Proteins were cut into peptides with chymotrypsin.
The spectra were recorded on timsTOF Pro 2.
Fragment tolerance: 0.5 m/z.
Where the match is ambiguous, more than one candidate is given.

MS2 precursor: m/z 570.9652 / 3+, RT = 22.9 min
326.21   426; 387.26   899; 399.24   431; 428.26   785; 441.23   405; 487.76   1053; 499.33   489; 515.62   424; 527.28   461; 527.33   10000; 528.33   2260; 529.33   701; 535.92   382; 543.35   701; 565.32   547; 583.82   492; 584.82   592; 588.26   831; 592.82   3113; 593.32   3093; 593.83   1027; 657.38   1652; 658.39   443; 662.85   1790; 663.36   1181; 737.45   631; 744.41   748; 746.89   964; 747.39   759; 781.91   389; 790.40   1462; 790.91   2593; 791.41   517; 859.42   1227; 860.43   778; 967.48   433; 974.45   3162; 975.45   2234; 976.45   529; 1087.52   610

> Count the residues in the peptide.
The peptide is 16 residues long.

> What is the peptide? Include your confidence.
KMAPVPLDDSNRPASL
Assignment confidence: 0.99

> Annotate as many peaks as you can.
387.26	y4
543.35	y5
657.38	y6
744.41	y7
859.42	y8
974.45	y9
487.76	y9++
1087.52	y10
592.82	y11++
428.26	b4
527.33	b5
737.45	b7
967.48	b9
584.82	b11++
662.85	b12++
746.89	b14++
790.40	b15++
583.82	y11-H2O++
499.33	a5
528.33	b5 M+1
658.39	y6 M+1
860.43	y8 M+1
975.45	y9 M+1

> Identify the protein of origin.
Bcl-2-associated transcription factor 1 (BCLAF1, Q9NYF8), residues 550 to 565.